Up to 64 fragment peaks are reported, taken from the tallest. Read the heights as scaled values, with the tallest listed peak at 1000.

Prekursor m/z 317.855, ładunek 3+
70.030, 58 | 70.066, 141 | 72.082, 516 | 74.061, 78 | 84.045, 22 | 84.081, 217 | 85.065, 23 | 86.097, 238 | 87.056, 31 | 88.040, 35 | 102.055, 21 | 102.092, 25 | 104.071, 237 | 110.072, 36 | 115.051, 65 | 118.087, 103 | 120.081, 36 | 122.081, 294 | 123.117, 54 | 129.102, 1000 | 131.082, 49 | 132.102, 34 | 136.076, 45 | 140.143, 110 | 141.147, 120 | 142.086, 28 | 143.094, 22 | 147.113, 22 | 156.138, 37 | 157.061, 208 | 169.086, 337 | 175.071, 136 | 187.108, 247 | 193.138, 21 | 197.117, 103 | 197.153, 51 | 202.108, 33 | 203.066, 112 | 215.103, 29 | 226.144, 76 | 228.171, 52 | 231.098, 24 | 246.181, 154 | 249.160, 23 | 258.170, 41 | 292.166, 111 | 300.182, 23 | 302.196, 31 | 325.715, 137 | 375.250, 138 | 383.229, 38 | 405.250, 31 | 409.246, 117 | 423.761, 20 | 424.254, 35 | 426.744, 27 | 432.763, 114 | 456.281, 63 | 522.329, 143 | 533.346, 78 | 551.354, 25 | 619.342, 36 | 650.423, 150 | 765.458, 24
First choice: SDVKIYKV 0.99
Formula: C44H74N10O13; Calculated mass: 950.5437 Da; Matched intensity: 39%; Bonds covered: 7 of 7; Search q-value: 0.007; Order not fixed by the main ion series: none
Peaks accounted for: 118.087 = y(1); 246.181 = y(2); 409.246 = y(3); 522.329 = y(4); 650.423 = y(5); 325.715 = y(5)(2+); 375.250 = y(6)(2+); 432.763 = y(7)(2+); 203.066 = b(2); 228.171 = y(2)-H2O; 423.761 = y(7)-H2O(2+); 424.254 = y(7)-NH3(2+); 175.071 = a(2); 405.250 = internal KIY; 456.281 = internal DVKI; 533.346 = internal KIYK; 72.082 = imm. V; 84.081 = imm. K-NH3; 86.097 = imm. L/I; 88.040 = imm. D; 136.076 = imm. Y

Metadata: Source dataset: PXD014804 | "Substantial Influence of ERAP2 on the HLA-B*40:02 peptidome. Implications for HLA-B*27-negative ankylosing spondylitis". Sample organism: Homo sapiens. Conditions of this sample: strain: HMy2.C1R transfected with HLA-B*40:02; material: B lymphoblastoid cells; extract: HLA class I-bound peptides (W6/32 immunoaffinity, acid elution). Take into account that no protease digestion was applied to these peptides. Tandem mass spectra were obtained on Q Exactive by means of HCD fragmentation.